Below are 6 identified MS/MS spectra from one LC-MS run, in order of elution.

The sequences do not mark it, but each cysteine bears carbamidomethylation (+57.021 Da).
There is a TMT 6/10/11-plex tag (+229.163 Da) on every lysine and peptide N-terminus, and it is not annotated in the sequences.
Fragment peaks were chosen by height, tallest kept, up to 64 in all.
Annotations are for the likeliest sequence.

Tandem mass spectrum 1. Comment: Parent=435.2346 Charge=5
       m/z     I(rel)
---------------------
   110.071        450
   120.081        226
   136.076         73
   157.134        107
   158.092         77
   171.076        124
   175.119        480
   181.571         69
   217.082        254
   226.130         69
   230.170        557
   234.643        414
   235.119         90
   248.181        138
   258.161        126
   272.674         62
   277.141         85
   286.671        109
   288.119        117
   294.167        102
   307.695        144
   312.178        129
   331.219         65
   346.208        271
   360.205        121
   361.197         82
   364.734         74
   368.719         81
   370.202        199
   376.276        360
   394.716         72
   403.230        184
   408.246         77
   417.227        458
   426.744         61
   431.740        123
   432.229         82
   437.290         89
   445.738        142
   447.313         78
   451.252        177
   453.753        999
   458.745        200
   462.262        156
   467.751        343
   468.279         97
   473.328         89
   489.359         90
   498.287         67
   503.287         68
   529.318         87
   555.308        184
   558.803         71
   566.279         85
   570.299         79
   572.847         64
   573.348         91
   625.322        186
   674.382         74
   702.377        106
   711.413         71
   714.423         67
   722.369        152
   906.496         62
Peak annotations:
y1 175.12
y2 331.22
y3 468.28
y3^2+ 234.64
y6^2+ 370.20
y7^2+ 426.74
y8^2+ 462.26
y10^2+ 570.30
b2^2+ 258.16
b3^2+ 286.67
b4^2+ 360.21
b5^2+ 417.23
b6^2+ 467.75
b9^2+ 625.32
y1-NH3 158.09
y3-NH3 451.25
y3-NH3^2+ 226.13
y4-NH3 566.28
y6-NH3 722.37
y6-H2O^2+ 361.20
y8-NH3 906.50
y8-NH3^2+ 453.75
b2-NH3 498.29
b3-NH3 555.31
b4-NH3 702.38
b6-H2O^2+ 458.75
b8-H2O^2+ 558.80
int(TD) 217.08
int(TDA) 288.12
int(HR) 294.17
immonium H 110.07
immonium F 120.08
intact tag 230.17
Candidate sequences:
1) ERGFNTVTDAIGVDHRR (0.99)
Elemental formula: C89[13C]4H151N30[15N]O29
Residues whose order the peaks leave open: E1-R2, T8-D9, G12-D14

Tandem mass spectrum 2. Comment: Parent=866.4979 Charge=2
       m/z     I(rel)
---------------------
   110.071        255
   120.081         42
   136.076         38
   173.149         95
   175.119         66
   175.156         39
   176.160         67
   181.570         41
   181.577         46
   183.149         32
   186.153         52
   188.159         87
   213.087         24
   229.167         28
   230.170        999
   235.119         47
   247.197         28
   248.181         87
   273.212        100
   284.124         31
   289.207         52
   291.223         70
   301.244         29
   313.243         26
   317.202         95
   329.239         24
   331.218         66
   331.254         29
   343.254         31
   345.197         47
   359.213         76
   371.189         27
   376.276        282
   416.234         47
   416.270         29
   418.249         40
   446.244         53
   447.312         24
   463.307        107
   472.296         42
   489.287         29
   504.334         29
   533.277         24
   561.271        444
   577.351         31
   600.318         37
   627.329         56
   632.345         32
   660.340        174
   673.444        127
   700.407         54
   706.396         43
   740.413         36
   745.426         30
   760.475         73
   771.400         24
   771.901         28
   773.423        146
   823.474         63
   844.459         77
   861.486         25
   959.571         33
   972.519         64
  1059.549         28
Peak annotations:
y1 376.28
y2 463.31
y4 673.44
y5 760.48
y7 959.57
b1 317.20
b2 446.24
b3 561.27
b4 660.34
b5 773.42
b6 844.46
b7 972.52
b8 1059.55
a1 289.21
a2 418.25
a3 533.28
a4 632.35
a5 745.43
intact tag 230.17
Candidate sequences:
1) SEDVLAQSPLSK (0.99)
Elemental formula: C70[13C]8H132N16[15N]2O25
Residues whose order the peaks leave open: P9-L10

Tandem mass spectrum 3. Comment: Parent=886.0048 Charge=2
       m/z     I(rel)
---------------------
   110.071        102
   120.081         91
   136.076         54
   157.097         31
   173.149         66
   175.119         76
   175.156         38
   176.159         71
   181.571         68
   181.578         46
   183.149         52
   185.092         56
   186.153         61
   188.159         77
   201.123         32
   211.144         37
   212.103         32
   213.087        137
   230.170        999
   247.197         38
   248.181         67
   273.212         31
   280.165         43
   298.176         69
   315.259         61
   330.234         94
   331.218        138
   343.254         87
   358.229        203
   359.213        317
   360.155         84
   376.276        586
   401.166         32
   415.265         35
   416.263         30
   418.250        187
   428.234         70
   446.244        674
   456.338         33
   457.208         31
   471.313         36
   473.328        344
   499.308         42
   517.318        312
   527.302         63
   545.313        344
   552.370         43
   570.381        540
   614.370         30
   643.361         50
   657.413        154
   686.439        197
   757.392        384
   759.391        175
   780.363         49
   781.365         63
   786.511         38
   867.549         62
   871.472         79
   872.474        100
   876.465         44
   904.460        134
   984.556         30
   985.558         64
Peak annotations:
y1 376.28
y2 473.33
y3 570.38
y4 657.41
y6 867.55
b1 359.21
b2 446.24
b3 545.31
b5 757.39
b6 904.46
y3-H2O 552.37
b2-H2O 428.23
b3-H2O 527.30
a1 331.22
a2 418.25
a3 517.32
a6 876.47
int(SP-CO) 157.10
int(PL-CO) 183.15
int(SP) 185.09
int(LS) 201.12
int(PL) 211.14
int(PD) 213.09
int(PLS-H2O) 280.17
int(PLS) 298.18
int(PDF) 360.16
int(PDFP) 457.21
immonium F 120.08
intact tag 230.17
Candidate sequences:
1) ESVPDFPLSPPK (0.99)
Elemental formula: C77[13C]8H133N15[15N]2O23
Residues whose order the peaks leave open: P4-D5, P7-L8

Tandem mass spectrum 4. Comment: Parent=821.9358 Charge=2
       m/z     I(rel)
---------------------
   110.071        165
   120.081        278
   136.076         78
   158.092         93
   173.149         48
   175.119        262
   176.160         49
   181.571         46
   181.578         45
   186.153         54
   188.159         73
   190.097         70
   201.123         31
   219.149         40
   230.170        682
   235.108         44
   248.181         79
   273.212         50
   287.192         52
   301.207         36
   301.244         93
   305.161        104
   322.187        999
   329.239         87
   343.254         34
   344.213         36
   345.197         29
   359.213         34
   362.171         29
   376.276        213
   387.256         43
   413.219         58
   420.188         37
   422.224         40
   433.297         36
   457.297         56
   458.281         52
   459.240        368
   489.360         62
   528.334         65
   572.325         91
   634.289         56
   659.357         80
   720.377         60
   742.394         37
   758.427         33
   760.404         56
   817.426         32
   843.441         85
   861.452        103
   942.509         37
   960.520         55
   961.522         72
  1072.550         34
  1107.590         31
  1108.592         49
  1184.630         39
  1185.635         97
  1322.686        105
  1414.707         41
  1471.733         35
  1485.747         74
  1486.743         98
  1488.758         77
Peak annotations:
y1 175.12
y2 322.19
y10 1184.63
b1 287.19
b2 344.21
b3 459.24
b4 572.33
b5 659.36
b6 760.40
b7 861.45
b8 960.52
b9 1107.59
y1-NH3 158.09
y2-NH3 305.16
y3-NH3 420.19
b6-H2O 742.39
b7-H2O 843.44
b8-H2O 942.51
int(LS) 201.12
int(FVD) 362.17
immonium F 120.08
intact tag 230.17
Candidate sequences:
1) GGDLSTTVFVDFR (0.99)
Elemental formula: C71[13C]4H116N17[15N]O23
Residues whose order the peaks leave open: V10-D11

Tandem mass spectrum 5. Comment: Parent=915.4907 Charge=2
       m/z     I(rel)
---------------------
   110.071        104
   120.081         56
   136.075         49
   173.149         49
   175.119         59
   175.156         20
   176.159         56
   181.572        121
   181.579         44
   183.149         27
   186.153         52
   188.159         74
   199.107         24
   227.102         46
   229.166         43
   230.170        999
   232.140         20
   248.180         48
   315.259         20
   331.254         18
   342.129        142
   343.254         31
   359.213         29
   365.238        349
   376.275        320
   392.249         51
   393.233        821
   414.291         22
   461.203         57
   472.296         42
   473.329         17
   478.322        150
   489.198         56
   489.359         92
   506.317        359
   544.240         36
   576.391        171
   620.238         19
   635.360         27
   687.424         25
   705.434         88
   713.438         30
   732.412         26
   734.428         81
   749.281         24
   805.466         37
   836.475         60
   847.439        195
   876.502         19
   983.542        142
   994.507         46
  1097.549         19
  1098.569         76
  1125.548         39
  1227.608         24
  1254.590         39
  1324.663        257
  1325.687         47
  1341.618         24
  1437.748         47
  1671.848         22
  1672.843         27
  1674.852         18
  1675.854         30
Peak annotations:
y1 376.28
y2 489.36
y3 576.39
y4 705.43
y5 836.48
y6 983.54
y7 1098.57
y8 1227.61
y9 1324.66
y10 1437.75
b1 393.23
b2 506.32
b4 732.41
b5 847.44
b6 994.51
b7 1125.55
b8 1254.59
b9 1341.62
y4-H2O 687.42
a1 365.24
a2 478.32
a7 1097.55
int(PE-CO) 199.11
int(PE) 227.10
int(PED) 342.13
int(MESL) 461.20
int(PEDF) 489.20
int(PEDFM) 620.24
int(PEDFME) 749.28
immonium F 120.08
immonium Y 136.08
intact tag 230.17
Candidate sequences:
1) YLPEDFMESLK (0.99)
Elemental formula: C79[13C]8H134N14[15N]2O24S
Residues whose order the peaks leave open: none

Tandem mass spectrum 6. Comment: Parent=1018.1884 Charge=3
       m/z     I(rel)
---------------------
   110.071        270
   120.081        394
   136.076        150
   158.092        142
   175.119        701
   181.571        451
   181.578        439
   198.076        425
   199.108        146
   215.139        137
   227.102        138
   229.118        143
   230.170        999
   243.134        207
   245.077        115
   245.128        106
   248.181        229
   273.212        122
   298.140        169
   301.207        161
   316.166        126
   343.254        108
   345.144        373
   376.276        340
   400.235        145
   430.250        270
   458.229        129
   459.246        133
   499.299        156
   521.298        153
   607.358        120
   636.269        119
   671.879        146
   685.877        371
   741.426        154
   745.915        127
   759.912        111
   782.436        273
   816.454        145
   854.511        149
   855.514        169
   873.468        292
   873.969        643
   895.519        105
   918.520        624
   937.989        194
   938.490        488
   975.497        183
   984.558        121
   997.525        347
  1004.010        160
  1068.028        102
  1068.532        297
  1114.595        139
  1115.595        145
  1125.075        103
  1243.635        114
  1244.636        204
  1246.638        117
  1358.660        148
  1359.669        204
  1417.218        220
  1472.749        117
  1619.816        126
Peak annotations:
y1 175.12
b1 301.21
b2 430.25
b5^2+ 400.24
b7^2+ 521.30
b10^2+ 685.88
b13^2+ 873.47
b14^2+ 937.99
b16^2+ 1068.03
y1-NH3 158.09
y4-CH4SO 499.30
y6-CH4SO 741.43
y7-CH4SO 854.51
y9-CH4SO 1114.60
y10-CH4SO 1243.64
y11-CH4SO 1358.66
b5-NH3 782.44
b6-NH3 895.52
a1 273.21
immonium F 120.08
intact tag 230.17
y9-CH4SO isotope 1115.60
y11-CH4SO isotope 1359.67
Candidate sequences:
1) AEVNRIESLEFLDEMELLEQLM[+15.9949]R (0.85)
Elemental formula: C129[13C]4H219N32[15N]O44S2
Residues whose order the peaks leave open: V3-R5, I6-E7, S8-E10, F11-D13, M15-E16, L17-M22

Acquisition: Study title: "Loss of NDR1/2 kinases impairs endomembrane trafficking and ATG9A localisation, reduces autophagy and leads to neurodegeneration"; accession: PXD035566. The sample was prepared from Mus musculus. The study asks how loss of the kinases NDR1 and NDR2 in neurons affects brain proteostasis, endocytosis and autophagy. Hippocampi from five neuron-specific Ndr1/2 double knockout mice and five control littermates at postnatal day 20 were TMT 10-plex labelled and analysed for total proteome and phosphoproteome. Only two runs are deposited: one high-pH fraction of the total proteome acquired with two fragmentation methods. Conditions of this sample: strain: C57BL/6J background; material: hippocampus; time: postnatal day 20; extract: total proteome (phospho-enrichment flow-through), high-pH reversed-phase fraction; tmt mix: 5 control and 5 Ndr1/2 double knockout hippocampi; fraction: high-pH fraction 4. The digestion used trypsin. Spectra were recorded on Orbitrap Eclipse using HCD fragmentation.